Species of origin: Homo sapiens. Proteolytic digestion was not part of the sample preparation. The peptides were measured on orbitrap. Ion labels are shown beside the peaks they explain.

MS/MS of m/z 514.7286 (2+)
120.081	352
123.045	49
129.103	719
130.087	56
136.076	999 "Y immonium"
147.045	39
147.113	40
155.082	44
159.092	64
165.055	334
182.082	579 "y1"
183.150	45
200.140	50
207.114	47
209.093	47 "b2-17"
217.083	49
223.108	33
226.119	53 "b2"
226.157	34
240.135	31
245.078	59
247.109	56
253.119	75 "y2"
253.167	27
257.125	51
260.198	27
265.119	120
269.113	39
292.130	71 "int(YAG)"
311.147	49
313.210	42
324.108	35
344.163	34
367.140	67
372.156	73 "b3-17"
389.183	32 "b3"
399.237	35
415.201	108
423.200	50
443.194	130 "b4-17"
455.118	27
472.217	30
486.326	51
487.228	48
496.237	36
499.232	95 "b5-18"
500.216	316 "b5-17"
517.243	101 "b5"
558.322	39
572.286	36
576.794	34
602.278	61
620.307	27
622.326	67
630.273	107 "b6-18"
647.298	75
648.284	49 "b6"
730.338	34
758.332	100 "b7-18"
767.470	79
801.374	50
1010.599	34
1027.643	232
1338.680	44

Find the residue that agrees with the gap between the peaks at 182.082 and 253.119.
The gap equals 71.037 and corresponds to alanine (A), which has a residue mass of 71.037.

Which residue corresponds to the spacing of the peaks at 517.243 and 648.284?
Subtraction gives 131.041, which matches the residue mass of methionine (M) (131.040).

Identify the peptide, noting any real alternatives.
QPYAGMQAY (confidence 99%)

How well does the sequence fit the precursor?
The calculated value is m/z 514.7289, and the resulting error is -0.7 ppm.

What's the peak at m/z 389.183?
Identity of m/z 389.183: b3 - the first 3 residues (QPY), charge 1+.

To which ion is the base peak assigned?
Peak m/z 136.076 -> Y immonium: the immonium ion of tyrosine.